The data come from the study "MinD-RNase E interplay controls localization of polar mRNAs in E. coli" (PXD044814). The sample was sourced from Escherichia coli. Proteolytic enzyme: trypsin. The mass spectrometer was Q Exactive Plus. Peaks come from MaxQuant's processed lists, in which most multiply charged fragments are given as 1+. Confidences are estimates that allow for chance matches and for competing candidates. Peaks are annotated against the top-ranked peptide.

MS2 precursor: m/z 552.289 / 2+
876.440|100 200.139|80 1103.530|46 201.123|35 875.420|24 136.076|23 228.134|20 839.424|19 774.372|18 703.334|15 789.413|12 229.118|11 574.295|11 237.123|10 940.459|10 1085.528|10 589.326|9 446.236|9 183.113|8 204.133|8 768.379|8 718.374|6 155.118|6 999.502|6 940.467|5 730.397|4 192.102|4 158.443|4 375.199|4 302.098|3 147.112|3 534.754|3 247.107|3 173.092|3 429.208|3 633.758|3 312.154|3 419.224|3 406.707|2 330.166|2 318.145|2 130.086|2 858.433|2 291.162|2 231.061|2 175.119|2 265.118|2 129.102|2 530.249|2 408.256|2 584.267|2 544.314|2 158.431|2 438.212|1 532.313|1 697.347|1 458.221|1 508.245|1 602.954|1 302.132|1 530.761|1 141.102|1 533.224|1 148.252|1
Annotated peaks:
y1: 147.11
y2: 204.13
y3: 291.16
y4: 419.22
y5: 532.31
y6: 589.33
y7: 718.37
y8: 789.41
y9: 876.44
b2: 228.13
y1-H2O: 129.10
y1-NH3: 130.09
y9-H2O: 858.43
a2: 200.14
internal IS-H2O: 183.11
internal IS: 201.12
Leading candidate: NISAEGLQSGK
Probability correct: 99%
Modified residues: none; Molecular formula: C45H78N14O18; Bond coverage: 9 of 10; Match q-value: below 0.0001; Protein match: Flagellum-specific ATP synthase (fliI, P52612); Residues: 98-108; Species: Escherichia coli; Precursor neutral mass: 1102.563 Da; Stretches of unproven order: N1-I2